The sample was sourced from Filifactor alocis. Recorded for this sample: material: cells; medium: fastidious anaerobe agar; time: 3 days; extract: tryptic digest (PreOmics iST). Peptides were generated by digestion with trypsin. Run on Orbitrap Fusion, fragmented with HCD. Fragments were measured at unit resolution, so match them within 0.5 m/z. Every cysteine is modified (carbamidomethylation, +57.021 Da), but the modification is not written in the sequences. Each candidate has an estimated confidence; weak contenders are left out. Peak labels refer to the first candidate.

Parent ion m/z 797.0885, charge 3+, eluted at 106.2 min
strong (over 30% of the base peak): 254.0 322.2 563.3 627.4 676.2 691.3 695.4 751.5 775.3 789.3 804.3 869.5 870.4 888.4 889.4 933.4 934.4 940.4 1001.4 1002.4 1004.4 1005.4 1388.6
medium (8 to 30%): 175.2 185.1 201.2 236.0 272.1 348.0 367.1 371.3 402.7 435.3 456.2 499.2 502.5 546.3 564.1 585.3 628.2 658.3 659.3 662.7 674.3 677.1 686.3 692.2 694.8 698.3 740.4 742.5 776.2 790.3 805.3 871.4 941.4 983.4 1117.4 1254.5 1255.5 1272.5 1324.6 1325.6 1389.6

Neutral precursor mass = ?
Evaluating 3 × (m/z − 1.00728) gives 2388.244 Da.

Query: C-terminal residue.
Residue: arginine (R).

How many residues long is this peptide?
Length: 22 residues.

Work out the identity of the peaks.
* 175.2 = y1 +R
* 322.2 = y2 +M[Oxidation]
* 435.3 = y3 +L
* 563.3 = y4 +Q
* 691.3 = y5 +Q
* 804.3 = y6 +L
* 402.7 = y6++
* 933.4 = y7 +E
* 1004.4 = y8 +A
* 1117.4 = y9 +I
* 1388.6 = y12 +PSS
* 694.8 = y12++
* 751.5 = y13++ +L
* 676.2 = b7
* 789.3 = b8 +L
* 888.4 = b9 +V
* 1001.4 = b10 +L
* 1272.5 = b13 +PSS
* 674.3 = y5-NH3
* 742.5 = y13-H2O++
* 870.4 = b9-H2O
* 983.4 = b10-H2O
* 564.1 = y4 iso1
* 677.1 = b7 iso1
* 692.2 = y5 iso1
* 790.3 = b8 iso1
* 805.3 = y6 iso1
* 871.4 = b9-H2O iso1
* 889.4 = b9 iso1
* 934.4 = y7 iso1
* 1002.4 = b10 iso1
* 1005.4 = y8 iso1
* 1389.6 = y12 iso1

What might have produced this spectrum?
IGGDADFLVLPSSIAELQQLM[Oxidation]R
P(correct): 0.99

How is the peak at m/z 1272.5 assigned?
The peak at m/z 1272.5 belongs to b13, i.e. the first 13 residues (IGGDADFLVLPSS), charge 1+.

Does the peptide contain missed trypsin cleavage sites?
None were missed.

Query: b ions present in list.
b7, b8, b9, b10 and b13.

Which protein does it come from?
UDP-N-acetylenolpyruvoylglucosamine reductase (murB, D6GT21), residues 40 to 61.